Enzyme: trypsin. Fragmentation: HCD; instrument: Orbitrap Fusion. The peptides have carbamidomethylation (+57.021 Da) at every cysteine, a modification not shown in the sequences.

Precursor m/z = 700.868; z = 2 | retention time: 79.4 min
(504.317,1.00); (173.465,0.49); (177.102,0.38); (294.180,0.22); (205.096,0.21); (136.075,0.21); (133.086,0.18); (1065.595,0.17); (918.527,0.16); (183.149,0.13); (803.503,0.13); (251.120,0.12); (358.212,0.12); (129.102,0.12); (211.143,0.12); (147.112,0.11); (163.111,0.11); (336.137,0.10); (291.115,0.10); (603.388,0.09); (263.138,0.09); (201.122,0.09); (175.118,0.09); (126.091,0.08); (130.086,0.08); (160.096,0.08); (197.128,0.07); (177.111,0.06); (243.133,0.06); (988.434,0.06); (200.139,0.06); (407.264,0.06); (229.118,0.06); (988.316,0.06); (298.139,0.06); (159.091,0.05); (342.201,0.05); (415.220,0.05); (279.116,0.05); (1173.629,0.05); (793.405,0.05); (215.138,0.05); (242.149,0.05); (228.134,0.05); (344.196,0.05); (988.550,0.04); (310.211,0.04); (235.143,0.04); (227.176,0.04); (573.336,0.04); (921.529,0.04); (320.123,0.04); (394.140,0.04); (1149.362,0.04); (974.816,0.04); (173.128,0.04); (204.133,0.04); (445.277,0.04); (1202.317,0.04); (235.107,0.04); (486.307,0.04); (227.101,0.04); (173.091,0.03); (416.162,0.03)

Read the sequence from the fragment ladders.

The precursor ion (m/z 700.868, charge 2+) has a neutral mass of 1399.721 Da.

y series | from C-terminus | start H2O + H+ (19.018):
y1 147.112: +128.094 = K
y2 294.180: +147.068 = F
y3 407.264: +113.084 = L/I
y4 504.317: +97.053 = P
y5 603.388: +99.071 = V
y7 803.503: +200.115 = maybe L/I + S, or T + V; order not shown
y8 918.527: +115.024 = D
y9 1065.595: +147.068 = F
What remains between the final y ion and the whole peptide (MH+)? 335.13 = an unassigned stretch

b series, read from the N-terminus, beginning at a proton (1.007):
b2 205.096: +204.089 = maybe F + G; order not shown
b3 336.137: +131.041 = M

These steps get as far as {204.089}MFD{200.115}VPLFK, leaving the gaps open. Each L may be isoleucine.

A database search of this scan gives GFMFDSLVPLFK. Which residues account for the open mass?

204.089: GF, 204.090 by calculation
200.115: SL, 200.116 by calculation
Total: 1399.721 Da calculated, 1399.721 Da from the precursor.

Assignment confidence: 99%
Labelled peaks:
ion	m/z
y1-H2O	129.10
y1-NH3	130.09
y1	147.11
SL-CO internal	173.13
a2	177.10
PL-CO internal	183.15
VP internal	197.13
SL internal	201.12
b2	205.10
PL internal	211.14
FM-CO internal	251.12
FM internal	279.12
y2	294.18
LVP internal	310.21
b3	336.14
PLF internal	358.21
MFD internal	394.14
y3	407.26
DSLV internal	415.22
y4-H2O	486.31
y4	504.32
y5	603.39
y7	803.50
y8	918.53
y9	1065.60